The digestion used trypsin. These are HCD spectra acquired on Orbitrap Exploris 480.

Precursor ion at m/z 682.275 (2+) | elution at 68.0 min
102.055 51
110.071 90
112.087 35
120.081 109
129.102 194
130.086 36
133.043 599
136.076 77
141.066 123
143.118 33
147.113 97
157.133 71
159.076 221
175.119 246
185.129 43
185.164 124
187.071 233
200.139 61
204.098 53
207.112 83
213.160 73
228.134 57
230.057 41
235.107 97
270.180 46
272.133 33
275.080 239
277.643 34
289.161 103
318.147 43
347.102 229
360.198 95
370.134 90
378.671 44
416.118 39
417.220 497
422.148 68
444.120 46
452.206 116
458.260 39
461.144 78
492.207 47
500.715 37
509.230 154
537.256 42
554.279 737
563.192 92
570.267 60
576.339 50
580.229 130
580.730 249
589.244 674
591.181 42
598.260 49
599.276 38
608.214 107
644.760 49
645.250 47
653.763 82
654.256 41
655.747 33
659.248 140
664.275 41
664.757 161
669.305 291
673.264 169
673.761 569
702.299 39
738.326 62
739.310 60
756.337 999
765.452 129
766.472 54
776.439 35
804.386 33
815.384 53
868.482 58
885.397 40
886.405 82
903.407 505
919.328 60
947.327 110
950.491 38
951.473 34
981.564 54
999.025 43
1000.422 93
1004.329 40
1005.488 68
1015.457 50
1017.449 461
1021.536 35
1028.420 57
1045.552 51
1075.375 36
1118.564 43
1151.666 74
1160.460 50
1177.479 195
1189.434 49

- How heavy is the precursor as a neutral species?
  The neutral mass is 1362.535 Da, from (m/z − 1.00728) × 2.

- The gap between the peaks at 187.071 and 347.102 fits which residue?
  It works out to 160.031, which fits cysteine (C) with carbamidomethylation (residue mass 160.031).

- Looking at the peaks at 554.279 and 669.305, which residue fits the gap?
  It works out to 115.026, which fits aspartate (D) (residue mass 115.027).

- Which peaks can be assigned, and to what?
  175.119	y1 +R
289.161	y2 +N
360.198	y3 +A
417.220	y4 +G
554.279	y5 +H
669.305	y6 +D
756.337	y7 +S
378.671	y7^2
903.407	y8 +F
452.206	y8^2
1017.449	y9 +N
509.230	y9^2
1177.479	y10 +C(cam)
589.244	y10^2
653.763	y11^2 +E
187.071	b2 +GE
347.102	b3 +C(cam)
461.144	b4 +N
608.214	b5 +F
947.327	b8 +SDH
1189.434	b11 +GAN
272.133	y2-17
537.256	y5-17
738.326	y7-18
739.310	y7-17
885.397	y8-18
1000.422	y9-17
500.715	y9-17^2
1160.460	y10-17
580.730	y10-17^2
644.760	y11-18^2
645.250	y11-17^2
444.120	b4-17
591.181	b5-17
159.076	a2
673.264	parent-18^2
673.761	parent-17^2
207.112	int. FS-28
235.107	int. FS
275.080	int. C(cam)N
422.148	int. C(cam)NF
102.055	immonium E
110.071	immonium H
112.087	immonium R-17
120.081	immonium F
133.043	immonium C(cam)

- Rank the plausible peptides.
  * GEC(cam)NFSDHGANR: 99%

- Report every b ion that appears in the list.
  b2, b3, b4, b5, b8 and b11.

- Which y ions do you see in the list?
  y1, y2, y3, y4, y5, y6, y7, y8, y9, y10 and y11.